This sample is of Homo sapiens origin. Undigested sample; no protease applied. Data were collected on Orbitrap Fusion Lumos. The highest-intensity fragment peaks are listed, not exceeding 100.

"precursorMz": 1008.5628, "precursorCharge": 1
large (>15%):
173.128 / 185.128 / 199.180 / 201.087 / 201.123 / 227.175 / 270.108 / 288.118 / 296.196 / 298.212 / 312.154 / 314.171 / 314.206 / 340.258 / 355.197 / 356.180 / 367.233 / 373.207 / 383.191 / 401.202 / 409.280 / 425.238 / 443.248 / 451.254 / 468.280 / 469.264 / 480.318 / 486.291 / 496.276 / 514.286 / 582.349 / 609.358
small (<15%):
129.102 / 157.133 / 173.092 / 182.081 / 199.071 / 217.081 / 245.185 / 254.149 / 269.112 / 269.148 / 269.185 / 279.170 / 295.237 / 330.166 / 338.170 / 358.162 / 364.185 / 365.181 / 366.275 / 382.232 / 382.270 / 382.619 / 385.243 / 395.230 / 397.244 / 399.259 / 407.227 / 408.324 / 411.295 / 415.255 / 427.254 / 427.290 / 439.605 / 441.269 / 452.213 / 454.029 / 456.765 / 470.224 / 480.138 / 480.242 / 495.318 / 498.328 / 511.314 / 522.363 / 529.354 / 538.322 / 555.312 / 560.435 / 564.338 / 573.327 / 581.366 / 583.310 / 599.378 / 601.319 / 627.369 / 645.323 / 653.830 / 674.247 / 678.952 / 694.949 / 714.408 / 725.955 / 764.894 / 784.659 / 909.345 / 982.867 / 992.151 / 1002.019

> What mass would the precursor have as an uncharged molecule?
Mass (neutral) 1007.556 Da, computed as (m/z − 1.00728) × 1.

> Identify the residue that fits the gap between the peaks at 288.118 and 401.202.
The difference is 113.084, which corresponds to leucine or isoleucine (L/I), residue mass 113.084.

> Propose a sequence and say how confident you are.
1. AESILLLSY | 0.99

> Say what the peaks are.
173.09	a2
182.08	y1
201.09	b2
269.11	y2
288.12	b3
296.20	internal SIL-H2O
312.15	internal ESI-H2O
314.21	internal SIL
330.17	internal ESI
340.26	internal ILL
364.19	y3-H2O
373.21	a4
383.19	b4-H2O
401.20	b4
427.29	internal SILL
443.25	internal ESIL
486.29	a5
496.28	b5-H2O
514.29	b5
599.38	a6
609.36	b6-H2O
627.37	b6

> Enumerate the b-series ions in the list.
b2, b3, b4, b5 and b6.